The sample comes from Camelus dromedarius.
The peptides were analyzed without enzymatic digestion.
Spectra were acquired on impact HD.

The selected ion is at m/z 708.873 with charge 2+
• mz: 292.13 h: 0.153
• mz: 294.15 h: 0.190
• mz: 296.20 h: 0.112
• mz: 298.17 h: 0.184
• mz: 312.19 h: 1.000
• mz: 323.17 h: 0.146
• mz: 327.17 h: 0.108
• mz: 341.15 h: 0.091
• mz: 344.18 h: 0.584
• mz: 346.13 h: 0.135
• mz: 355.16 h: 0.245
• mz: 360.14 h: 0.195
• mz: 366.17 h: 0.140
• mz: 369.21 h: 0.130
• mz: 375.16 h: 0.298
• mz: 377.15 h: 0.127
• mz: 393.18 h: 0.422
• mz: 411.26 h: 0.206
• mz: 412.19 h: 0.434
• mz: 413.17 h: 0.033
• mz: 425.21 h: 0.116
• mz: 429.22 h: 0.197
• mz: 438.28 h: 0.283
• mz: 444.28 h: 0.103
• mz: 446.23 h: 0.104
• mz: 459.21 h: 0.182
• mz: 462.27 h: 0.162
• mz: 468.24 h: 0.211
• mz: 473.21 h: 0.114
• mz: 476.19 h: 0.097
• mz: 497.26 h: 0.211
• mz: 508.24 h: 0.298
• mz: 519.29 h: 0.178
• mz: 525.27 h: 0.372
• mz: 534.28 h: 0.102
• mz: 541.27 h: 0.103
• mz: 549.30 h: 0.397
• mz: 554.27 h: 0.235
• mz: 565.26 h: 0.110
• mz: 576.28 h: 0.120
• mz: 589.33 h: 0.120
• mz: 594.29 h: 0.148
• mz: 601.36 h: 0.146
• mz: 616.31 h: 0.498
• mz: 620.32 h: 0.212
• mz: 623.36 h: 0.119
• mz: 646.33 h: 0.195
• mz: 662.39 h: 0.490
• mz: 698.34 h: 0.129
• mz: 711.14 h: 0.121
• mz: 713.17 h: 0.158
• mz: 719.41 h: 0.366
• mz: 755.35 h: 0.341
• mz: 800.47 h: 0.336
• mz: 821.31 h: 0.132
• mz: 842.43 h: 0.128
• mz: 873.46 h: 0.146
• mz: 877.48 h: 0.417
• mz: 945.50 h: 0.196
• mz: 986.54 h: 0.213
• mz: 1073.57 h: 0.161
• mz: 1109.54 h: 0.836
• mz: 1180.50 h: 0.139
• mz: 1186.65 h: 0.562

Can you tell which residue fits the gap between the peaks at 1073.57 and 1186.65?
The interval measures 113.08 and matches leucine or isoleucine (L/I), residue mass 113.08.

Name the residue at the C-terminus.
Aspartate, written D.

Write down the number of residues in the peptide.
It contains 13 residues.

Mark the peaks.
  344.18 y3 +LPD
  698.34 y6 +PEQ
  755.35 y7 +G
  549.30 b5
  662.39 b6 +L
  719.41 b7 +G
  945.50 b9 +PE
  1073.57 b10 +Q
  1186.65 b11 +L
  312.19 b3-NH3
  369.21 b4-NH3
  355.16 PEQ internal
  468.24 PEQL internal

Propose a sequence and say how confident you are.
TVKGYLGPEQLPD
P(correct): 0.99

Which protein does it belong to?
Malate dehydrogenase (Cadr_000023726, A0A5N4CXG3), residues 76 to 88.

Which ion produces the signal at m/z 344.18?
m/z 344.18 is labelled y3, which refers to the last 3 residues (LPD), charge 1+.

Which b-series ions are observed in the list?
b5, b6, b7, b9, b10 and b11.

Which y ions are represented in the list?
y3, y6 and y7.